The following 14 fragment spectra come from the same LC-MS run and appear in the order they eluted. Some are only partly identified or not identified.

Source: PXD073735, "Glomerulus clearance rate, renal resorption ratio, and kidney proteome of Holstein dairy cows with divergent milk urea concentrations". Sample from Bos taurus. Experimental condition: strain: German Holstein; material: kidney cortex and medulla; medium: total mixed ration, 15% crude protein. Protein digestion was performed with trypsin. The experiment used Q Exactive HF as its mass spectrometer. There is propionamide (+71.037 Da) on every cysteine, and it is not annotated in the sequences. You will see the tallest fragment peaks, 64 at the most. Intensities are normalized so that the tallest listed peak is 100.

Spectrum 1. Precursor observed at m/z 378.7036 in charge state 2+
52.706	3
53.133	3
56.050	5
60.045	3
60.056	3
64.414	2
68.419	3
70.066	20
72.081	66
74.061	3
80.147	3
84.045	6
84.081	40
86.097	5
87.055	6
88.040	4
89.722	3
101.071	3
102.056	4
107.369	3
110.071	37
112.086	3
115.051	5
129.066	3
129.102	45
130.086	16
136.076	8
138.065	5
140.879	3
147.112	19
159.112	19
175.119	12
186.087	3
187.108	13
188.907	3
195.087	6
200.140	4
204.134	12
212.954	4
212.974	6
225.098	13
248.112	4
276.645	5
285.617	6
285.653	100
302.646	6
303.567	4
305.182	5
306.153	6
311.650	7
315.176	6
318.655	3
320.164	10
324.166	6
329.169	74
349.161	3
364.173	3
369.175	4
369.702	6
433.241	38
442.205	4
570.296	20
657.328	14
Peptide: VSHGATGK
How sure: almost certain
Assigned peaks: S immonium 60.05, V immonium 72.08, T immonium 74.06, K-NH3 immonium 84.08, int(GA-CO) 101.07, H immonium 110.07, int(GA) 129.07, y_1-H2O+ 129.10, y_1-NH3+ 130.09, y_1+ 147.11, a_2+ 159.11, b_2+ 187.11, int(HG) 195.09, y_2+ 204.13, int(SH) 225.10, y_6-H2O++ 276.65, y_6++ 285.65, y_3+ 305.18, b_3-H2O+ 306.15, y_7-H2O++ 320.16, b_3+ 324.17, y_7++ 329.17, prec-H2O++ 369.70, y_5+ 433.24, y_6+ 570.30, y_7+ 657.33

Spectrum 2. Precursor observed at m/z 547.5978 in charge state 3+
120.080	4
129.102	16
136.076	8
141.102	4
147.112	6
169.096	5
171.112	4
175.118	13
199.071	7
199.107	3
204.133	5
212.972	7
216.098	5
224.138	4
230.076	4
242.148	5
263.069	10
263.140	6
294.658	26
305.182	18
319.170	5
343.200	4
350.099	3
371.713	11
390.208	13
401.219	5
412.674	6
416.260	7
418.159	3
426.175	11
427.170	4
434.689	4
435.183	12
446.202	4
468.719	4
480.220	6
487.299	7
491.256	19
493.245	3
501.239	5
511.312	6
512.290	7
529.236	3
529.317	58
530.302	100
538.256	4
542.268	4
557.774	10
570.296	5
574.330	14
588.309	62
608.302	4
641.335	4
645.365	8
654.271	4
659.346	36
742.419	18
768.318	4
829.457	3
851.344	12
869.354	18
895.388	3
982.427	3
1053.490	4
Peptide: N[+0.9840]NIHCNTIAPTAGSR
How sure: more likely than not
Runners-up: NN[+0.9840]IHCNTIAPTAGSR (less likely)
Assigned peaks, taking the likeliest candidate: y_1+ 175.12, int(AGS) 216.10, b_2+ 230.08, y_6++ 294.66, y_3+ 319.17, y_4+ 390.21, b_7-H2O++ 426.18, b_7++ 435.18, b_4+ 480.22, y_5+ 491.26, y_6-H2O+ 570.30, y_6+ 588.31, y_7-H2O+ 641.34, b_5+ 654.27, y_7+ 659.35, b_7-H2O+ 851.34, b_7+ 869.35

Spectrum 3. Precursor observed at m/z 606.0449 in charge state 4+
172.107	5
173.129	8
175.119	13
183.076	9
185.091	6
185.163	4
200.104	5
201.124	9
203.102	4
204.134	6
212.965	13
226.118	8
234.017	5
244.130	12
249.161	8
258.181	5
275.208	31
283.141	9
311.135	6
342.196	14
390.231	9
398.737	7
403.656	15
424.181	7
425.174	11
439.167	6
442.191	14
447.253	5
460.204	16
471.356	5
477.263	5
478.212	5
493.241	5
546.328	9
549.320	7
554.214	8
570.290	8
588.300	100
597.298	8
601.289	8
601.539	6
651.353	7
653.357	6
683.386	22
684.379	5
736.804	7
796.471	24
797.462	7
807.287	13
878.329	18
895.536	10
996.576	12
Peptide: QAGADEHDAWNQTTVIHVQATK as its M+1 isotope
How sure: highly likely
Assigned peaks: a_2+ 172.11, b_2-NH3+ 183.08, b_2+ 200.10, b_4-NH3+ 311.14, y_6++ 342.20, y_7-NH3++ 390.23, y_7++ 398.74, b_8-H2O++ 403.66, b_5-H2O+ 425.17, b_9-H2O++ 439.17, y_4+ 447.25, y_5+ 546.33, y_10++ 549.32, b_6-H2O+ 554.21, prec-H2O++++ 601.29, prec-NH3++++ 601.54, y_6+ 683.39, y_7+ 796.47, b_8-NH3+ 807.29, b_9-NH3+ 878.33, y_8+ 895.54, y_9+ 996.58

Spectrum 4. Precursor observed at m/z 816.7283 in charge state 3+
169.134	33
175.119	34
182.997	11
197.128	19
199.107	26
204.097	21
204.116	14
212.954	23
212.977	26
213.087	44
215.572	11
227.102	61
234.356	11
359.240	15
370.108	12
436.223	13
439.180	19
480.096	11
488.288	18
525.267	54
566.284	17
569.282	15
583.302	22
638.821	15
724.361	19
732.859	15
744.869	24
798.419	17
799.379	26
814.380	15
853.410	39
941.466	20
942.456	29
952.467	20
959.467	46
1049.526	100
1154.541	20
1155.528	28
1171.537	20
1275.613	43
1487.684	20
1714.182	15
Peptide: QVAHFTFQPDPEPVEYGQTQK as its M+2 isotope
How sure: highly likely
Assigned peaks: int(PV-CO) 169.13, int(PV) 197.13, int(PE-CO) 199.11, int(PD) 213.09, int(PE) 227.10, b_4+ 436.22, int(PDPE) 439.18, y_9++ 525.27, b_5+ 583.30, y_6+ 724.36, y_14-H2O++ 799.38, b_7-NH3+ 814.38, y_7+ 853.41, b_8-H2O+ 941.47, b_8-NH3+ 942.46, y_8+ 952.47, b_8+ 959.47, y_9+ 1049.53, b_10-NH3+ 1154.54, b_10+ 1171.54, y_11+ 1275.61, y_13+ 1487.68

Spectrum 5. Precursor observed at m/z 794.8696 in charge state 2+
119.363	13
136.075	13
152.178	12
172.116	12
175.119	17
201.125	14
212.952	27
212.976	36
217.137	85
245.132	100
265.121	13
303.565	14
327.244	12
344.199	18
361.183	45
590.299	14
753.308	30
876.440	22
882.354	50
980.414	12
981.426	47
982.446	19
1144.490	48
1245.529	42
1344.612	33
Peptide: MLVTYVENYDGER
How sure: almost certain
Assigned peaks: Y immonium 136.08, y_1+ 175.12, int(VT) 201.13, a_2+ 217.14, b_2+ 245.13, b_3+ 344.20, y_3+ 361.18, b_5-H2O+ 590.30, y_6+ 753.31, y_7+ 882.35, y_8+ 981.43, y_9+ 1144.49, y_10+ 1245.53, y_11+ 1344.61

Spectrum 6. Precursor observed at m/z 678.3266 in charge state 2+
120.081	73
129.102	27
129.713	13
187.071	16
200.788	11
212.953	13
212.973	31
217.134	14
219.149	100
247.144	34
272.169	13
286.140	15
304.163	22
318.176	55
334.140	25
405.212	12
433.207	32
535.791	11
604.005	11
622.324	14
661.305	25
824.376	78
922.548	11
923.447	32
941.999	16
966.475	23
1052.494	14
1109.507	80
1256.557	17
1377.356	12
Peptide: not identified

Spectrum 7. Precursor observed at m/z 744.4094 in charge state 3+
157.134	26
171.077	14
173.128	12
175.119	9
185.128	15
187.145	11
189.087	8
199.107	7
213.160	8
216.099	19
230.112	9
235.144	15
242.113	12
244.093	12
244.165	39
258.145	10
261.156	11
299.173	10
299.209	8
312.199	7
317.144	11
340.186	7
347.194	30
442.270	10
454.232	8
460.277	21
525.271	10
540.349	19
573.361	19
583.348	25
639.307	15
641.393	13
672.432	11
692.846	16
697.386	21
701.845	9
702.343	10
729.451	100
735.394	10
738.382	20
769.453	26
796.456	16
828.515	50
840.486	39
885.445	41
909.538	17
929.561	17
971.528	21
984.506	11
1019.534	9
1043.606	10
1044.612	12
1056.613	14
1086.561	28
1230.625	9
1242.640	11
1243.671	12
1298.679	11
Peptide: KAVQLTQAMDTNTVGVLLAEK as its M+1 isotope
How sure: almost certain
Assigned peaks: int(LA-CO) 157.13, int(LA) 185.13, int(VL) 213.16, int(TN) 216.10, int(TQ) 230.11, y_2-H2O+ 258.15, int(AVQ) 299.17, b_3+ 299.21, b_6-H2O++ 312.20, int(TNT) 317.14, y_3+ 347.19, y_4-H2O+ 442.27, y_4+ 460.28, b_5+ 540.35, y_5+ 573.36, b_6+ 641.39, y_6+ 672.43, b_13-H2O++ 692.85, b_13++ 701.85, b_13++ isotope 702.34, y_7+ 729.45, b_7+ 769.45, y_8+ 828.52, b_8+ 840.49, y_9+ 929.56, b_9+ 971.53, y_10+ 1043.61, y_10+ isotope 1044.61, b_10+ 1086.56, y_12-NH3+ 1242.64

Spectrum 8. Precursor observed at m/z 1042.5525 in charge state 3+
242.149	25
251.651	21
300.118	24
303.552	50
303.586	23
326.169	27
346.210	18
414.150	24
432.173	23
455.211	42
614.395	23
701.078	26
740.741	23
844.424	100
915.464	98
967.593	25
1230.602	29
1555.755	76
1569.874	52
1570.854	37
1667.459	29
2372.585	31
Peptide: LQVSGAKAIVTTDTLAPEVESVAPECPSLK as its M+1 isotope
How sure: about even
Assigned peaks: b_2+ 242.15, int(PEV) 326.17, int(PEVE) 455.21, y_7+ 844.42, y_8+ 915.46, b_10+ 967.59, y_11+ 1230.60, y_14+ 1555.76, b_16+ 1569.87

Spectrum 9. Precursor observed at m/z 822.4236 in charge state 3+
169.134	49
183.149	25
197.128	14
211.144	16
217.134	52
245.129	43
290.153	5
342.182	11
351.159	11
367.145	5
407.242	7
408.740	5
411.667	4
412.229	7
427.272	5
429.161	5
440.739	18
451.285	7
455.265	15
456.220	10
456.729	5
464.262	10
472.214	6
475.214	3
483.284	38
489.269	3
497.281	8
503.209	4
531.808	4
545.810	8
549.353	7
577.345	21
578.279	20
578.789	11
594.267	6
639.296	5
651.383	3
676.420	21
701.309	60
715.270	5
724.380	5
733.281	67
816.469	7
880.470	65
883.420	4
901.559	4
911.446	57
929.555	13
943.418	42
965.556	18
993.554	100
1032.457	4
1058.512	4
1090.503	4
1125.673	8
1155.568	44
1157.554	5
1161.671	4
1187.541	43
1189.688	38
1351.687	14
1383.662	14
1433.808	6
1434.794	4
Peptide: unknown

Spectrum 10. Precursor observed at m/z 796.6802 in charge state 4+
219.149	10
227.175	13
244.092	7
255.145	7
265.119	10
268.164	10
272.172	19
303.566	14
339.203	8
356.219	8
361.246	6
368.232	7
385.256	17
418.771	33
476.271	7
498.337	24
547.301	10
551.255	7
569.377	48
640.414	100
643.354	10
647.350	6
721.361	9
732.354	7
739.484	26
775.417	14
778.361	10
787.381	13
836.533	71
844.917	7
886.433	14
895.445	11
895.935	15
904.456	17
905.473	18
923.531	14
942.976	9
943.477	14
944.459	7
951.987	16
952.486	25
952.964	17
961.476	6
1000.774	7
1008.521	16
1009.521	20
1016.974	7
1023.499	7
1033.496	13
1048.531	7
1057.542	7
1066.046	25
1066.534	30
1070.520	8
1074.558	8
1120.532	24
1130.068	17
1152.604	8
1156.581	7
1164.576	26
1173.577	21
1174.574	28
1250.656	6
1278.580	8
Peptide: IIELDQYLDREHYTLIDQSPVAAILPR as its M+2 isotope
How sure: almost certain
Assigned peaks: b_2+ 227.18, int(DQ) 244.09, y_2-NH3+ 255.15, int(YT) 265.12, int(PVA) 268.16, y_2+ 272.17, int(PVAA) 339.20, b_3+ 356.22, y_3-NH3+ 368.23, y_3+ 385.26, y_8++ 418.77, y_4+ 498.34, y_5+ 569.38, y_6+ 640.41, y_7+ 739.48, y_8+ 836.53, b_13++ 844.92, b_14-H2O++ 886.43, b_14++ 895.45, b_15-H2O++ 942.98, b_15-NH3++ 943.48, b_15++ 951.99, b_15++ isotope 952.49, b_16++ 1008.52, b_17++ 1066.05, b_18++ 1130.07, b_19-H2O++ 1164.58, b_19++ 1173.58

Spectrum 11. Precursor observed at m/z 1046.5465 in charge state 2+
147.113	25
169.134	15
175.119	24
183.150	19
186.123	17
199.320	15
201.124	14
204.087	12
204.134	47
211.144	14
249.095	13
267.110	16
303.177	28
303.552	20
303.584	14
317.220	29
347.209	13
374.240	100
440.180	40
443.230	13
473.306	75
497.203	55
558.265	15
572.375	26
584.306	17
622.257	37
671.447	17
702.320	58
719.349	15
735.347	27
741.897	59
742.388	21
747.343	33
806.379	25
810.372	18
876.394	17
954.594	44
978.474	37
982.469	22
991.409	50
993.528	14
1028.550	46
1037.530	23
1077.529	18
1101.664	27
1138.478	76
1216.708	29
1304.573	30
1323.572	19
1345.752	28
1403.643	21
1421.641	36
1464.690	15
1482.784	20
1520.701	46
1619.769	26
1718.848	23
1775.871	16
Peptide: [+27.9949]-TFYGLHEDFPSVVVVGLGK
How sure: highly likely
Assigned peaks: y_1+ 147.11, y_2-H2O+ 186.12, y_2+ 204.13, int(HE) 267.11, y_3+ 317.22, y_4+ 374.24, b_3+ 440.18, y_5+ 473.31, b_4+ 497.20, y_6+ 572.38, y_7+ 671.45, b_12-H2O++ 702.32, a_6+ 719.35, y_14++ 741.90, b_6+ 747.34, b_7+ 876.39, y_10+ 954.59, b_8+ 991.41, prec-H2O++ 1037.53, y_11+ 1101.66, b_9+ 1138.48, y_12+ 1216.71, b_11-H2O+ 1304.57, y_13+ 1345.75, b_12-H2O+ 1403.64, b_12+ 1421.64, y_14+ 1482.78, b_13+ 1520.70, b_14+ 1619.77, b_15+ 1718.85, b_16+ 1775.87

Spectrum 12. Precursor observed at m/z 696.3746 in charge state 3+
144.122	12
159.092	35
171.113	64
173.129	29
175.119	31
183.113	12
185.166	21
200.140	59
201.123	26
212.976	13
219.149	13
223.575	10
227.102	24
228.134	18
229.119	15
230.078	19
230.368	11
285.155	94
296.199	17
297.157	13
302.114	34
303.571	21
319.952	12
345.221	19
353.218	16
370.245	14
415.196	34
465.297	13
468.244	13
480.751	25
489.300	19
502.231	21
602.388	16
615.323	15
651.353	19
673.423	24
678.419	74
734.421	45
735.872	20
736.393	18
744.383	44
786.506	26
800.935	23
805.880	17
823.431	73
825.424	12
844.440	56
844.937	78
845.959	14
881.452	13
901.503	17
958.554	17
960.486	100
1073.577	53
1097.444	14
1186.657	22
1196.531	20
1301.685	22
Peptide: GLNISLWDLLHSEYVGLR as its M+2 isotope
How sure: almost certain
Assigned peaks: W immonium 159.09, b_2+ 171.11, int(IS-CO) 173.13, y_1+ 175.12, int(IS-H2O) 183.11, int(LN-CO) 200.14, int(IS) 201.12, int(LN) 228.13, int(DL) 229.12, b_3+ 285.16, int(WD) 302.11, y_3+ 345.22, int(LWD) 415.20, b_5-NH3+ 468.24, y_8++ 480.75, int(SLWD) 502.23, y_11++ 651.35, y_12-NH3++ 735.87, y_6+ 736.39, y_12++ 744.38, y_13++ 800.94, y_7+ 823.43, y_14++ 844.44, y_14++ isotope 844.94, b_8-H2O+ 881.45, y_8+ 960.49, y_9+ 1073.58, y_10+ 1186.66, y_11+ 1301.69

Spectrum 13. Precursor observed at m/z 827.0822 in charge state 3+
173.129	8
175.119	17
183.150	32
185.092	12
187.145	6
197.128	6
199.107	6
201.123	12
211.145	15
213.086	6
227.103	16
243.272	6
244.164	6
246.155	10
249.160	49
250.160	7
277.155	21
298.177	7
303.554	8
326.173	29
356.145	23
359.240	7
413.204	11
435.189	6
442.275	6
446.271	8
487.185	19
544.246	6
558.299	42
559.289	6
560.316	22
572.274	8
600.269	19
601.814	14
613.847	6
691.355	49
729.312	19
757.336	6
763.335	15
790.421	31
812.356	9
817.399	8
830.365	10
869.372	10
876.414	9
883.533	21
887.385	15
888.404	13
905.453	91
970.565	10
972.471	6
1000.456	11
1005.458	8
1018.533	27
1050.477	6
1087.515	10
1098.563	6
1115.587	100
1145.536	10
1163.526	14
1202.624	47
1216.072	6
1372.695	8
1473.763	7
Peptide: IYPEEMIETGISPIDVMNSIAR as its M+1 isotope
How sure: almost certain
Assigned peaks: int(IS-CO) 173.13, y_1+ 175.12, int(PI-CO) 183.15, int(SP) 185.09, int(PE-CO) 199.11, int(IS) 201.12, int(PI) 211.15, int(PE) 227.10, y_2+ 246.16, a_2+ 249.16, b_2+ 277.16, int(ISP) 298.18, int(PID) 326.17, int(PEE) 356.15, y_3+ 359.24, int(SPID) 413.20, y_4+ 446.27, int(PEEM) 487.19, y_10++ 558.30, y_5+ 560.32, int(PEEMI) 600.27, y_11++ 601.81, y_6+ 691.36, int(PEEMIE) 729.31, b_6+ 763.34, y_7+ 790.42, b_7+ 876.41, y_8+ 905.45, b_8+ 1005.46, y_9+ 1018.53, y_10-NH3+ 1098.56, y_10+ 1115.59, b_10+ 1163.53, y_11+ 1202.62, y_14+ 1473.76

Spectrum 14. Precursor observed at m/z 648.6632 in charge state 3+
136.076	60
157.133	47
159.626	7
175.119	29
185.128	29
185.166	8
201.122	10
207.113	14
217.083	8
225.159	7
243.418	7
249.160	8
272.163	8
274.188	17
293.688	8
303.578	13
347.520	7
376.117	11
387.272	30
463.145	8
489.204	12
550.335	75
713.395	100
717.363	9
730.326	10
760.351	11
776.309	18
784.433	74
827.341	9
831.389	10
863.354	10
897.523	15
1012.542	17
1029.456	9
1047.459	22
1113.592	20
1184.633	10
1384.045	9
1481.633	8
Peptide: ALSPDM[+31.9898]LATDLAYYLVR
How sure: highly likely
Assigned peaks: Y immonium 136.08, a_2+ 157.13, y_1+ 175.12, b_2+ 185.13, int(LS) 201.12, int(TD) 217.08, b_3+ 272.16, y_2+ 274.19, int(PDM[+31.9898]) 376.12, y_3+ 387.27, int(PDM[+31.9898]L) 489.20, y_4+ 550.34, y_5+ 713.40, b_7+ 760.35, y_6+ 784.43, b_8+ 831.39, y_7+ 897.52, y_8+ 1012.54, b_10-H2O+ 1029.46, b_10+ 1047.46, y_9+ 1113.59, y_10+ 1184.63